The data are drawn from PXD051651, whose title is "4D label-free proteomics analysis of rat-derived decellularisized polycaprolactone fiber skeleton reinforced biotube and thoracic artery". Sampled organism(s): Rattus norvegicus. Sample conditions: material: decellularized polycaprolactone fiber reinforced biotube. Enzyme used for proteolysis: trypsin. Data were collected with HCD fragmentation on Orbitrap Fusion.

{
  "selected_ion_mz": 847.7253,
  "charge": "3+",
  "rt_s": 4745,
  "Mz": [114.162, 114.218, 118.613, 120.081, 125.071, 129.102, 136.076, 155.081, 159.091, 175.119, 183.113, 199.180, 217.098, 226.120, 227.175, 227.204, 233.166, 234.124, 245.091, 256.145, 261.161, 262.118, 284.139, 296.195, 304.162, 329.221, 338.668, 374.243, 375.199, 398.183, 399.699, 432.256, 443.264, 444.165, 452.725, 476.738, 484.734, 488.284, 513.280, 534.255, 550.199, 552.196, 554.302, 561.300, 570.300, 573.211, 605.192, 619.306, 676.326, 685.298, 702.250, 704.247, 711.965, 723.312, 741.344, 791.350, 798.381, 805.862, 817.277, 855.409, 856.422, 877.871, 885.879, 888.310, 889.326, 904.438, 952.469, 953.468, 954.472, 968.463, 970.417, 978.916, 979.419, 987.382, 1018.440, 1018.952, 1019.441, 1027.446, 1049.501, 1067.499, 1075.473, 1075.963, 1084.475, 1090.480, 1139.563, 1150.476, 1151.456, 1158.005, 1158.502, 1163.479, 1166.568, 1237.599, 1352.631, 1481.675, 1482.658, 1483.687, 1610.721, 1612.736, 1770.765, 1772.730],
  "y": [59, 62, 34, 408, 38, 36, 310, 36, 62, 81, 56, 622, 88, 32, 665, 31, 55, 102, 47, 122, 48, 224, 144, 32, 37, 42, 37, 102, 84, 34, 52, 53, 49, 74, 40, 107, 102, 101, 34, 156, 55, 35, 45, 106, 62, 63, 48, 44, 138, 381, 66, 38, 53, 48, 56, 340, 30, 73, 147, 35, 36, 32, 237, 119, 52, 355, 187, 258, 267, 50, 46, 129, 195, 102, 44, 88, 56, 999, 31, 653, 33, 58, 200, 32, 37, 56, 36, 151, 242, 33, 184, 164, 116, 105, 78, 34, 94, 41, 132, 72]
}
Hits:
* ILFNPWC(+57.02)EEDAVYLDDEKER, very high
Modifications: carbamidomethylation on C7
Formula: C113H165N27O38S
Theoretical neutral mass: 2540.1530 Da
Matched intensity: 70%
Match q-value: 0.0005
From protein: Coagulation factor XIII A chain (F13a1, O08619)
Residues: 183-202
Organism: Rattus norvegicus
Order not fixed by the main ion series: none
Fragment assignments: 175.119 y1, 304.162 y2, 432.256 y3, 561.300 y4, 676.326 y5, 338.668 y5(2+), 791.350 y6, 904.438 y7, 452.725 y7(2+), 1067.499 y8, 534.255 y8(2+), 1166.568 y9, 1237.599 y10, 619.306 y10(2+), 1352.631 y11, 1481.675 y12, 741.344 y12(2+), 1610.721 y13, 805.862 y13(2+), 1770.765 y14, 885.879 y14(2+), 978.916 y15(2+), 1027.446 y16(2+), 1084.475 y17(2+), 723.312 y17(3+), 1158.005 y18(2+), 227.175 b2, 374.243 b3, 488.284 b4, 1049.501 y8-H2O, 1018.440 y16-H2O(2+), 1075.963 y17-NH3(2+), 199.180 a2, 233.166 int. LF-CO, 234.124 int. FN-CO, 256.145 int. PW-CO, 261.161 int. LF, 262.118 int. FN, 284.139 int. PW, 398.183 int. NPW, 573.211 int. PWC(+57.02)E, 817.277 int. PWC(+57.02)EED, 120.081 F immonium, 136.076 Y immonium, 159.091 W immonium, 979.419 y15(2+) M+1, 1158.502 y18(2+) M+1